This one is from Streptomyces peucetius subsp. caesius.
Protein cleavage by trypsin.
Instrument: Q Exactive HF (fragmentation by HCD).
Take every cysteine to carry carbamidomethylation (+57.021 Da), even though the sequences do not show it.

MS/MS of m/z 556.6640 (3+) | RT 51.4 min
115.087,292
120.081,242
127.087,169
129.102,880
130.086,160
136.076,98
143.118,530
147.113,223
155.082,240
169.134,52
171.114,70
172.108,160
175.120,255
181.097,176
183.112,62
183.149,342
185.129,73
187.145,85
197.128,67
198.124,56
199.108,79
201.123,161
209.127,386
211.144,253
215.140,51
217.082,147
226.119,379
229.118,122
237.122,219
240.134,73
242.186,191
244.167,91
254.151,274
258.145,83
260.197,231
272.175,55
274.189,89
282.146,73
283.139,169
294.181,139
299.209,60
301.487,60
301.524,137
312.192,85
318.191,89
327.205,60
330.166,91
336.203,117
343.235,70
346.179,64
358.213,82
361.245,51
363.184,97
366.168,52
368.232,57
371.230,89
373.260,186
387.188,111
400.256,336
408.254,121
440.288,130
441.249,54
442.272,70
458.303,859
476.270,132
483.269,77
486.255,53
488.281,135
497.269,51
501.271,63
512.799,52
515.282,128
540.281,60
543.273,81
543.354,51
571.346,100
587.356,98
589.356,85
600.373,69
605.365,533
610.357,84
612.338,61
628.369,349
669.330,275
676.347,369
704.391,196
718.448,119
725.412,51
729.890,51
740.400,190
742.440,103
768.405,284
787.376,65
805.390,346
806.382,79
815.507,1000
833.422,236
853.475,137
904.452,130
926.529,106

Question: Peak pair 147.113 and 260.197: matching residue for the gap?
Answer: Difference 113.084, in line with leucine or isoleucine (L/I) (residue mass 113.084).

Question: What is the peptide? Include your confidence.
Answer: {"IKTDIGPQPLFPTLK": 0.99}

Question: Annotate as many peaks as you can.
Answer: 147.11 = y1 +K, 260.20 = y2 +L, 361.25 = y3 +T, 458.30 = y4 +P, 605.37 = y5 +F, 718.45 = y6 +L, 815.51 = y7 +P, 408.25 = y7^2, 476.27 = y13^3, 242.19 = b2 +IK, 343.24 = b3 +T, 571.35 = b5 +DI, 628.37 = b6 +G, 725.41 = b7 +P, 853.48 = b8 +Q, 129.10 = y1-18, 130.09 = y1-17, 440.29 = y4-18, 587.36 = y5-18, 294.18 = y5-18^2, 926.53 = y8-17, 610.36 = b6-18, 543.35 = a5, 600.37 = a6, 283.14 = internal GPQ, 312.19 = internal PTL, 330.17 = internal TDI, 346.18 = internal FPT, 358.21 = internal PLF, 387.19 = internal TDIG, 120.08 = Imm-F